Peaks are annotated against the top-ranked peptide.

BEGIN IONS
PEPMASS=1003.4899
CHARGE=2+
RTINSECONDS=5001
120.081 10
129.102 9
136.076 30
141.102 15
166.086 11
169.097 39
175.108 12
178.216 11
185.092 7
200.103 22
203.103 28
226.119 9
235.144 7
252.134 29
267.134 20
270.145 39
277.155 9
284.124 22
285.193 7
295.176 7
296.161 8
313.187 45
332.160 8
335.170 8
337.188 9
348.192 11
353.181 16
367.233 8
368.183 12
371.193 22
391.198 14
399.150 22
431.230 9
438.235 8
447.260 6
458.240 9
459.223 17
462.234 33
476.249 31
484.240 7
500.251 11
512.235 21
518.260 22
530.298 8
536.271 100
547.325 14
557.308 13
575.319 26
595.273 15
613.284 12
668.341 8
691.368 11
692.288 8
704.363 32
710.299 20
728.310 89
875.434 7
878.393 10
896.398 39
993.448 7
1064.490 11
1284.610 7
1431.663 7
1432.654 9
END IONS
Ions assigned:
mz,ion
166.09,y(1)
267.13,y(2)
368.18,y(3)
536.27,y(5)
704.36,y(7)
1431.66,y(14)
200.10,b(2)
313.19,b(3)
476.25,b(4)
575.32,b(5)
518.26,y(5)-18
295.18,b(3)-18
296.16,b(3)-17
458.24,b(4)-18
459.22,b(4)-17
557.31,b(5)-18
1284.61,b(12)-18
285.19,a(3)
547.33,a(5)
252.13,internal PAT-18
270.15,internal PAT
284.12,internal PAD
337.19,internal PAPA
348.19,internal AIY
371.19,internal PATT
399.15,internal PADD
431.23,internal YVPA
438.24,internal PAPAT
447.26,internal AIYV
512.24,internal PADDL
613.28,internal PADDLT
120.08,immonium F
136.08,immonium Y
1432.65,y(14) iso1
First choice: QAIYVPADDLTDPAPATTF
Confidence: 0.99
Mods: none
Chemical formula: C91H136N20O31
Share of listed intensity explained: 58%
Protein match: ATP synthase F(1) complex subunit beta, mitochondrial (ATP5F1B, P06576)
Residues: 358-376
Protein's organism: Homo sapiens
Observed mass: 2004.965 Da

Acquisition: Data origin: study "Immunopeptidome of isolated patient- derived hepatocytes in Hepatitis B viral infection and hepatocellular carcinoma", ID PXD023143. The sample originates from Homo sapiens. Experimental condition: extract: HLA-I bound peptides (immunoprecipitation). The peptides were measured without protease digestion. Mass spectrometer Orbitrap Fusion Lumos, fragmentation HCD.